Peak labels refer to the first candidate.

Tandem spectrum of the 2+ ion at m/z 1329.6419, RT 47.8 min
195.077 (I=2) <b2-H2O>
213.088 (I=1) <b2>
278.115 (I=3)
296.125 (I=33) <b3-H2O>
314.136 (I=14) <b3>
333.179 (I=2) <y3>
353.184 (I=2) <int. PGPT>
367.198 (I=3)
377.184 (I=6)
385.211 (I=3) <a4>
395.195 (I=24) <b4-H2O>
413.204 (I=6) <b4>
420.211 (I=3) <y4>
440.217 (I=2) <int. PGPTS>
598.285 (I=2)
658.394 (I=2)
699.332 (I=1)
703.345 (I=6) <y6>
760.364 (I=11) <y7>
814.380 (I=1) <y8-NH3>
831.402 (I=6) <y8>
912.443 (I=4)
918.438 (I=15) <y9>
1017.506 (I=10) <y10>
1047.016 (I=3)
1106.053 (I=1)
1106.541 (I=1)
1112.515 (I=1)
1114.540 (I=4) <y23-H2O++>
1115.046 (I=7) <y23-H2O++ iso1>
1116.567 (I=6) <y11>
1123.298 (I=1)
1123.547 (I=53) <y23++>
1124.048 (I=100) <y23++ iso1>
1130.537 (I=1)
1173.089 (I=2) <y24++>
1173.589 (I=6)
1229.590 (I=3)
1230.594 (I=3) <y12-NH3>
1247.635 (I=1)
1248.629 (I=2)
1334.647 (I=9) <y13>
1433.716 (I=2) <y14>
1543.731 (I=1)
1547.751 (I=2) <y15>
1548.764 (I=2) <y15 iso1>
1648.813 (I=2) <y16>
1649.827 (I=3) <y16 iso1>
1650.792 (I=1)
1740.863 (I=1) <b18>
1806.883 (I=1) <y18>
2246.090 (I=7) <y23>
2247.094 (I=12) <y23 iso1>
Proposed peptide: DPTVPGPTSSATNVSMVVSAGPWSGEK - very high
Mods: none; Calculated monoisotopic mass: 2657.2643 Da; Mass error: +1.9 ppm; Matched intensity: 89%; Bond coverage: 16 of 26; Source protein: NBPF family member NBPF3 (NBPF3, Q9H094); Protein positions: 42-68; Protein's organism: Homo sapiens; Measured neutral mass: 2657.269 Da; Stretches of unproven order: D1-P2, P5-S9, S10-A11, S15-M16, P22-W23, G25-K27

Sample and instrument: This one is from Homo sapiens. The digestion used trypsin. MS2 fragmentation method: HCD.